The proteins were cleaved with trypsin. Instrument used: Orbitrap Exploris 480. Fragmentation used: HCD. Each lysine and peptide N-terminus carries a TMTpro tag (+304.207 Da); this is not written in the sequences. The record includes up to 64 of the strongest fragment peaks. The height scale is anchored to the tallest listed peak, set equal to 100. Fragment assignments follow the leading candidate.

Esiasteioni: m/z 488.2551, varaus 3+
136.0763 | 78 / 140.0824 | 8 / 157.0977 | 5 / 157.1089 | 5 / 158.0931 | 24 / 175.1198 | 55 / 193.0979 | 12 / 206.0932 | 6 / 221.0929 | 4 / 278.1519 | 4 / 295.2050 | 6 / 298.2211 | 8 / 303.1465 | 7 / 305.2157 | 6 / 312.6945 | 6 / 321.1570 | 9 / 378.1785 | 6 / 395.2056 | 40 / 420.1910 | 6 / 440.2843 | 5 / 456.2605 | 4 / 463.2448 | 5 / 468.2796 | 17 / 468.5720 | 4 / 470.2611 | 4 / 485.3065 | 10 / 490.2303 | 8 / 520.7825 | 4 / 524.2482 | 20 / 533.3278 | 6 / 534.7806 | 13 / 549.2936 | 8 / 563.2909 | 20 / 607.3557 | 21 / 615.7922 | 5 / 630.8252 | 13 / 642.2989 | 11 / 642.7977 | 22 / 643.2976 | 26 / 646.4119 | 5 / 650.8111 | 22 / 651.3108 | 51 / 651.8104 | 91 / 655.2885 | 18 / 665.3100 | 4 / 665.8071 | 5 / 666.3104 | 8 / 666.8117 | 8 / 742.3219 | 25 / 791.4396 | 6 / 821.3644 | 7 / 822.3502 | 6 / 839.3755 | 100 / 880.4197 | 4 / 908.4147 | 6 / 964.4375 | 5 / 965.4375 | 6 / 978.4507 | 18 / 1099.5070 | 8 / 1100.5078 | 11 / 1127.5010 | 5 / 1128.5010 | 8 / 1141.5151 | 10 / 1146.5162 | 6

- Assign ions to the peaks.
  y1 (175.12); y3 (395.21); y4 (524.25); y5 (655.29); y6 (742.32); y7 (839.38); y7(2+) (420.19); b1 (468.28); b2(2+) (312.69); b5(2+) (470.26); b6(2+) (534.78); b7(2+) (563.29); y1-18 (157.11); y1-17 (158.09); y2-17 (321.16); y3-17 (378.18); y7-18 (821.36); y7-17 (822.35); y8-17 (978.45); b2-17 (607.36); b4-17 (791.44); a1 (440.28); int(GY-28) (193.10); int(GY) (221.09); imm(Y) (136.08); intact tag (305.22)

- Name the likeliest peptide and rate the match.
  YRPSMEGYR 0.99

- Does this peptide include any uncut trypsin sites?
  There are none.

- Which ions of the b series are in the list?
  b1, b2, b5, b6 and b7.

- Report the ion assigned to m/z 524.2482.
  At m/z 524.2482 the ion is y4, which denotes the last 4 residues (EGYR), charge 1+.